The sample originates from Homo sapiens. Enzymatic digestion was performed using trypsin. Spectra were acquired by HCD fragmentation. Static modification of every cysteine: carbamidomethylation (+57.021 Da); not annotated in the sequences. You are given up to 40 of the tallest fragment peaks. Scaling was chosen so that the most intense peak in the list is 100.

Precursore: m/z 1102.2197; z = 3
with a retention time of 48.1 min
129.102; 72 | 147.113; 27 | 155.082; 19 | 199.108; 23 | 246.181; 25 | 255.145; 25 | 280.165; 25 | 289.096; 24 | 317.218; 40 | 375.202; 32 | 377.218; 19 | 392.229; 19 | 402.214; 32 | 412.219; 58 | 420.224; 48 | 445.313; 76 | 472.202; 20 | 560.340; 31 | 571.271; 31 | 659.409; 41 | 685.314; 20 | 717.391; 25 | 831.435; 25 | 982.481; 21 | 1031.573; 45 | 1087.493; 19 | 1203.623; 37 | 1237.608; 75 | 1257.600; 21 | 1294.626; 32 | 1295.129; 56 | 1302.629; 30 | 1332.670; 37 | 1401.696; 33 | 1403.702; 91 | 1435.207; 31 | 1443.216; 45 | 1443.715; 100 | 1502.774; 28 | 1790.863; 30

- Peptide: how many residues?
  Its length is 30 residues.

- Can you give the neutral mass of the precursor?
  3303.637 Da [(m/z − 1.00728) × 3].

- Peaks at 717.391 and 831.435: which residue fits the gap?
  For a gap of 114.044, the match is asparagine (N), with residue mass 114.043.

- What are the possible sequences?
  [Carbamyl]-KTFPTVNPSTGEVICQVAEGDKEDVDKAVK (confidence 0.99)

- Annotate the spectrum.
  129.102 (y1-H2O); 147.113 (y1); 199.108 (int. PT); 246.181 (y2); 255.145 (b2-H2O); 289.096 (int. CQ); 317.218 (y3); 392.229 (a3); 402.214 (b3-H2O); 412.219 (int. PTVN); 420.224 (b3); 445.313 (y4); 472.202 (int. PSTGE); 560.340 (y5); 571.271 (int. PSTGEV); 659.409 (y6); 717.391 (b6); 831.435 (b7); 1031.573 (y9); 1203.623 (y11); 1237.608 (y23²⁺); 1257.600 (b23-NH3²⁺); 1294.626 (y24²⁺); 1295.129 (y24²⁺ M+1); 1302.629 (b12); 1332.670 (y12); 1401.696 (b13); 1403.702 (y13); 1443.216 (y27²⁺); 1443.715 (y27²⁺ M+1); 1502.774 (y14); 1790.863 (y16)